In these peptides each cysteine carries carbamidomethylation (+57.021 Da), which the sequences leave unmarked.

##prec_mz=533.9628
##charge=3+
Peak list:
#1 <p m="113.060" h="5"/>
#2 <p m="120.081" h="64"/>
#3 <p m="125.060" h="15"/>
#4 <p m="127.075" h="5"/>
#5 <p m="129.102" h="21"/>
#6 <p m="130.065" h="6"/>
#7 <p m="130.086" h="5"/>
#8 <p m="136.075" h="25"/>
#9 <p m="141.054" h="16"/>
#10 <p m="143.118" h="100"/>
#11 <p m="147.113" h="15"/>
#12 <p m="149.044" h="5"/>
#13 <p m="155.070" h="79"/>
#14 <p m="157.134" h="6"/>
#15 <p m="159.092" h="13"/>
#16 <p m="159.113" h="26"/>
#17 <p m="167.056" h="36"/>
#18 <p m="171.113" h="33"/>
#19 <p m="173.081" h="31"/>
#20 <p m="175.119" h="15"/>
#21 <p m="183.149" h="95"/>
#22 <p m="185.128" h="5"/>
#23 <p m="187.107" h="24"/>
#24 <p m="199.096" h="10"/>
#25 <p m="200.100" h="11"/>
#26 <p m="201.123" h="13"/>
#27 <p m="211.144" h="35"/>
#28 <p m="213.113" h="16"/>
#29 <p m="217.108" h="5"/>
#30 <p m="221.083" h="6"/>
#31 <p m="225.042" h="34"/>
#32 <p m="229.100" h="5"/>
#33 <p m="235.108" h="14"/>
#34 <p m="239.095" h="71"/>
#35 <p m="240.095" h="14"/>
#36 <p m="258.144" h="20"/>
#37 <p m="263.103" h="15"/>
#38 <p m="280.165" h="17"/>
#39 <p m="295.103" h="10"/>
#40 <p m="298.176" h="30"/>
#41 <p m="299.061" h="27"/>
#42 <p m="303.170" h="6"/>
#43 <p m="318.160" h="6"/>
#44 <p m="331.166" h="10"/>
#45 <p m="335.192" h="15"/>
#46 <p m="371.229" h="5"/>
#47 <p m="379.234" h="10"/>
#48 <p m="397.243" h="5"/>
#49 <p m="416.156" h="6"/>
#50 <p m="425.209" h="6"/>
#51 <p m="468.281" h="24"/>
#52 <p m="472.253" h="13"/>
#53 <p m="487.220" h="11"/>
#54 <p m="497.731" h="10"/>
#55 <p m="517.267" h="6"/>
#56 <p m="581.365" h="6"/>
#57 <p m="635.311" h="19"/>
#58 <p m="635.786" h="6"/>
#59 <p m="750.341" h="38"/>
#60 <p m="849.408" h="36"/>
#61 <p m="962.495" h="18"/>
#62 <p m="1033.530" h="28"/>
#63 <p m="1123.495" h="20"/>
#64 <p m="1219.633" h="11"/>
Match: AVPLSVALVDYHSTK, very strong, 99%
Modifications: none
Molecular formula: C73H118N18O22
Bonds covered: 11 of 14
Order taken from the database: A1-V2, P3-L4, S13-T14
What each peak is: {"a2": 143.12, "y6": 750.34, "y7": 849.41, "b2": 171.11, "PLS internal": 298.18, "y9": 1033.53, "imm(Y)": 136.08, "b5": 468.28, "y1-H2O": 129.10, "SVA internal": 258.14, "y5": 635.31, "y8": 962.50, "PLS-H2O internal": 280.17, "y3": 335.19, "y1": 147.11, "y4": 472.25, "y3-H2O++": 159.09, "y11": 1219.63, "PLSVAL internal": 581.37, "y9++": 517.27, "y7++": 425.21, "y5++": 318.16, "DYH internal": 416.16, "y1-NH3": 130.09, "LSVA internal": 371.23, "VPLS internal": 397.24}

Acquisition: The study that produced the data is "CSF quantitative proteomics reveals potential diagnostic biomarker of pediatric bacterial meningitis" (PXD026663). Taxon: Homo sapiens. Sample details: material: cerebrospinal fluid. Enzymatic digestion was performed using trypsin. MS used: Q Exactive. Processing: isotope clusters collapsed and converted to charge 1; other peaks left as measured.